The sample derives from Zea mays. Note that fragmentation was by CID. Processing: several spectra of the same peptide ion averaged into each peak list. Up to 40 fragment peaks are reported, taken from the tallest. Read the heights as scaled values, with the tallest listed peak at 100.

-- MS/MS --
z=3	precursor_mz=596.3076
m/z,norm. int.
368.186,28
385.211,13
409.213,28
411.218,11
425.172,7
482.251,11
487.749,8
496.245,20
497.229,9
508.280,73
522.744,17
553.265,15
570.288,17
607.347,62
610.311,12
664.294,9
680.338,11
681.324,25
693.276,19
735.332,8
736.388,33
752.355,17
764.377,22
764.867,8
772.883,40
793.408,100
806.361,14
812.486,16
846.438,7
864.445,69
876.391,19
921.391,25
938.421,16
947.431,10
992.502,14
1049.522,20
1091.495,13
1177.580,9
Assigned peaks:
m/z 409.213: y3
m/z 508.280: y4
m/z 607.347: y5
m/z 736.388: y6
m/z 793.408: y7
m/z 864.445: y8
m/z 992.502: y9
m/z 1049.522: y10
m/z 1177.580: y11
m/z 772.883: y15²⁺
m/z 411.218: b4
m/z 482.251: b5
m/z 610.311: b6
m/z 846.438: y8-H2O
m/z 487.749: y9-H2O²⁺
m/z 764.377: y15-NH3²⁺
m/z 368.186: internal PAAQ
m/z 496.245: internal PAAQQ
m/z 553.265: internal PAAQQG
m/z 764.867: y15-NH3²⁺ isotope
Sequence: ELPAAQQGQAGEVVYAR - 99%
PTMs: none | Theoretical neutral mass: 1785.9010 Da | Order not shown by the fragments: E1-L2, P3-A4, Y15-R17